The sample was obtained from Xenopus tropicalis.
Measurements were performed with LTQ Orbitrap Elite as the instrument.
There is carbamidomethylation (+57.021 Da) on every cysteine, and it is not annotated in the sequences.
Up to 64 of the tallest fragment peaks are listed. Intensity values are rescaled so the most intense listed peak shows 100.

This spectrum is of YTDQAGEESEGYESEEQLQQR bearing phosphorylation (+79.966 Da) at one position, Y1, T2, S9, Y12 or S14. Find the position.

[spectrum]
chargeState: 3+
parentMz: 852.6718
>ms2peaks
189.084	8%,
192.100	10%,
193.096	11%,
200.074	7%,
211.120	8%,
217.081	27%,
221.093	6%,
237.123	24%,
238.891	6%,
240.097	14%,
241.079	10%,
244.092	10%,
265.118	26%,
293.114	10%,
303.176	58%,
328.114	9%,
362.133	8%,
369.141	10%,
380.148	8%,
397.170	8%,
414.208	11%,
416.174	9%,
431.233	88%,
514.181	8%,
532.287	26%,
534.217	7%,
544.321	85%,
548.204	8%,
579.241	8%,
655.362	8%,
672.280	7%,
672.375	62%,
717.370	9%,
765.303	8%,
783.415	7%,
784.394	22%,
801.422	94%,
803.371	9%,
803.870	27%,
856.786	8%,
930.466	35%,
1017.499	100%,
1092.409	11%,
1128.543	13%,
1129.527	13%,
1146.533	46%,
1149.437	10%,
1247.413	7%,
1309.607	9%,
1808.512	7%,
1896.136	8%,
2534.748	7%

The modification lies on S9, hence YTDQAGEES(+79.97)EGYESEEQLQQR. There is a fit between b11 at 1247.413 and y10 at 1309.607 and S9, and none between b11 at 1247.413 and y10 at 1309.607 and Y12. A modification at S9 accounts for y8 at 1017.499, y9 at 1146.533 and y10 at 1309.607, whereas one at S14 does not. Checked against b2 at 265.118, b3 at 380.148 and b7 at 765.303: S9 fits, no fit for T2.

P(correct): 0.99
Annotation: y8 (1017.499), y6 (801.422), y3 (431.233), y4 (544.321), y5 (672.375), y2 (303.176), y9 (1146.533), y7 (930.466), TD internal (217.081), b2 (265.118), a2 (237.123), y6-NH3 (784.394), y9-NH3 (1129.527), y9-H2O (1128.543), y3-NH3 (414.208), GY-CO internal (193.096), b10-H3PO4 (1092.409), b11-H3PO4 (1149.437), YE internal (293.114), DQ internal (244.092), TDQA internal (416.174), y10 (1309.607), b3-H2O (362.133), TD-CO internal (189.084), b3 (380.148), b7 (765.303), y5-NH3 (655.362), b5 (579.241), b11 (1247.413), y6-H2O (783.415), GY internal (221.093)